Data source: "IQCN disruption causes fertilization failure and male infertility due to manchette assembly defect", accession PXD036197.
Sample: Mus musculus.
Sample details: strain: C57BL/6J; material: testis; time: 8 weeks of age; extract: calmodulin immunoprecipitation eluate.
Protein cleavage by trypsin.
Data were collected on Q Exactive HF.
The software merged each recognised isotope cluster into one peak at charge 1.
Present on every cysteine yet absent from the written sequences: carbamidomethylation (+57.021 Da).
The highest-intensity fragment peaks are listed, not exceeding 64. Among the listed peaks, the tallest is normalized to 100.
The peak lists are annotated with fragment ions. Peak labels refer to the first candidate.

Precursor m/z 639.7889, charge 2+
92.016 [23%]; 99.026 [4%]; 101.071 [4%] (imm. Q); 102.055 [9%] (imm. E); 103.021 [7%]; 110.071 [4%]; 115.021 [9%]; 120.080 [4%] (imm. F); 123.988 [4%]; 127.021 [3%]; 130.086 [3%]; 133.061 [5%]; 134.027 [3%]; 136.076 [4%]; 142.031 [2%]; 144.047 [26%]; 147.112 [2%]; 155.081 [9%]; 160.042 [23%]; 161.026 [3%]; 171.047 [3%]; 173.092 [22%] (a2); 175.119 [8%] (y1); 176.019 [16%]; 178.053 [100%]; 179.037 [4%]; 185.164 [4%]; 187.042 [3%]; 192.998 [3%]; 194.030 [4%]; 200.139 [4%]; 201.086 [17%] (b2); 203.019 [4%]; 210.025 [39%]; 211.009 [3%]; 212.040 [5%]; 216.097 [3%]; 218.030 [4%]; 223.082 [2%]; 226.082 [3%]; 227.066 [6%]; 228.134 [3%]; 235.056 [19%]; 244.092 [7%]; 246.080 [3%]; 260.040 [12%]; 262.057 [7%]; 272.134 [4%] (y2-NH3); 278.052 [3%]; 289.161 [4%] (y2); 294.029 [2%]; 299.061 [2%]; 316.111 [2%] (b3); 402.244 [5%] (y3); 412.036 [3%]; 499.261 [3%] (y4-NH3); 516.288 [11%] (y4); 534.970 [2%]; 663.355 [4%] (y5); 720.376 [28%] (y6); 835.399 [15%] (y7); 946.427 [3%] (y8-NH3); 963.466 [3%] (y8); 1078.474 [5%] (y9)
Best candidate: AEDQDGFNLNR, probability 0.99
Modifications: none
Calculated monoisotopic mass: 1277.5636 Da
Mass error: -0.3 ppm
Matched intensity: 27%
Protein's organism: Mus musculus
Neutral mass: 1277.563 Da
Residues the ladder does not order: A1-E2